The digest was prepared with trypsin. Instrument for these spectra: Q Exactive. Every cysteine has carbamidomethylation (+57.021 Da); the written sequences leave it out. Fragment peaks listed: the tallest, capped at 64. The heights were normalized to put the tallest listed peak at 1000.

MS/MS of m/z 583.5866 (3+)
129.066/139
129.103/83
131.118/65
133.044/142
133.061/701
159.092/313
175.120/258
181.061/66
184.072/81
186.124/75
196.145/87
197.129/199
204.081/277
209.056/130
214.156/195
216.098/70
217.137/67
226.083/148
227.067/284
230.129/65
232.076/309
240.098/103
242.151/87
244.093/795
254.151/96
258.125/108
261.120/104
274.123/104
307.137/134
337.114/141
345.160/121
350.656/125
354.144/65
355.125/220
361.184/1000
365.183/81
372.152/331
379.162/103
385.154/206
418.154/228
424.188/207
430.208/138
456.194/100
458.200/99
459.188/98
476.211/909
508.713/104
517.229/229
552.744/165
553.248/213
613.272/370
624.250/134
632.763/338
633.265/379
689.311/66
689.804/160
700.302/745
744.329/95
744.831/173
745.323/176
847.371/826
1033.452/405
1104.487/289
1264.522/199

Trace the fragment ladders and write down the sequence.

Given a precursor m/z of 583.5866 and a charge of 3+, the neutral mass equals 1747.738 Da.

y fragments, read from the C-terminus, starting with one water and one proton (19.018):
y1 175.120: +156.102 = R
y? 361.184: +186.064 = a gap that could be W, or A + D, or E + G
y? 476.211: +115.027 = a gap consistent with D
y? 613.272: +137.061 = H
y? 700.302: +87.030 = S
y? 847.371: +147.069 = F
y? 1033.452: +186.081 = W
y? 1104.487: +71.035 = A
y? 1264.522: +160.035 = C(+57.02)
Subtract the last y ion from the whole peptide (MH+): 484.22 = an open gap

b fragments, read from the N-terminus, starting with one proton (1.007):
b2 244.093: +243.086 = a gap that could be D + Q, or E + N, or G + W
b3 372.152: +128.059 = Q

Joining the ladders at b 372.152 and y 1264.522: 113.08 = L/I

These steps get as far as {243.086}QLCAWFSH{115.027}{186.064}R, leaving the gaps open. L stands for leucine or isoleucine, which have the same mass.

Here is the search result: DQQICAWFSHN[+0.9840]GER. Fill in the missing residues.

The gap of 243.086 is DQ, calculated 243.086.
The gap of 115.027 is N[+0.9840], calculated 115.027.
The gap of 186.064 is GE, calculated 186.064.
Calculated mass 1747.737 Da; observed 1747.738 Da.

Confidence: very high
Explained peaks:
175.120 y(1)
361.184 y(3)
476.211 y(4)
613.272 y(5)
307.137 y(5)++
700.302 y(6)
350.656 y(6)++
847.371 y(7)
424.188 y(7)++
1033.452 y(8)
517.229 y(8)++
1104.487 y(9)
552.744 y(9)++
1264.522 y(10)
632.763 y(10)++
689.311 y(11)++
244.093 b(2)
372.152 b(3)
458.200 y(4)-H2O
459.188 y(4)-NH3
508.713 y(8)-NH3++
624.250 y(10)-NH3++
744.329 y(12)-H2O++
226.083 b(2)-H2O
227.067 b(2)-NH3
354.144 b(3)-H2O
355.125 b(3)-NH3
216.098 a(2)
204.081 int(CA-CO)
214.156 int(QI-CO)
230.129 int(AW-CO)
232.076 int(CA)
242.151 int(QI)
258.125 int(AW)
274.123 int(IC)
345.160 int(ICA)
418.154 int(CAW)
133.044 imm(C(cam))
159.092 imm(W)
553.248 y(9)++ M+1
633.265 y(10)++ M+1